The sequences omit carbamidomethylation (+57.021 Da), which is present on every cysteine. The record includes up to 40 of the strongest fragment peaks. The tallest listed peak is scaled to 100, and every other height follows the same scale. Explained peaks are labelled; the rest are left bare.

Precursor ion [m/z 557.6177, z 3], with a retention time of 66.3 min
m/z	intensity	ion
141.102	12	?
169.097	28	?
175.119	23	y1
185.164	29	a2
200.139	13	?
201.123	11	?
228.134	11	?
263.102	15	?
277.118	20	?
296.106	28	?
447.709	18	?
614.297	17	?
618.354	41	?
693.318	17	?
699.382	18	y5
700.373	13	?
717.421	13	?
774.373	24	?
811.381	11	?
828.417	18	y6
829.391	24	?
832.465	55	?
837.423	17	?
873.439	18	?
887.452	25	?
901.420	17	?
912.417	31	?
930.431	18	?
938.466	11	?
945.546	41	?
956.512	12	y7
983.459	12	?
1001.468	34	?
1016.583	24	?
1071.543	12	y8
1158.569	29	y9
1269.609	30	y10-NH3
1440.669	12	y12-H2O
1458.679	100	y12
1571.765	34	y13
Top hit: VLGDQSDKEFTIYR, probability 99%
Formula: C74H115N19O25
Theoretical neutral mass: 1669.8312 Da
Backbone bonds with an ion: 8 of 13
Order not shown by the fragments: G3-Q5, F10-Y13

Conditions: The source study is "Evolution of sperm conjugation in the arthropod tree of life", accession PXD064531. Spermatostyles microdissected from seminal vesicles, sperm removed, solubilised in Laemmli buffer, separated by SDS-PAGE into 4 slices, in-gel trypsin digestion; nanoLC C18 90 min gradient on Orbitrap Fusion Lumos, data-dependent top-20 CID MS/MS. Sample details: organism: Cuerna striata; material: spermatostyles (pooled from several males); extract: SDS-PAGE gel slice, in-gel tryptic digest; fraction: gel slice 4. For digestion, trypsin was used. For these measurements the instrument was Orbitrap Fusion Lumos.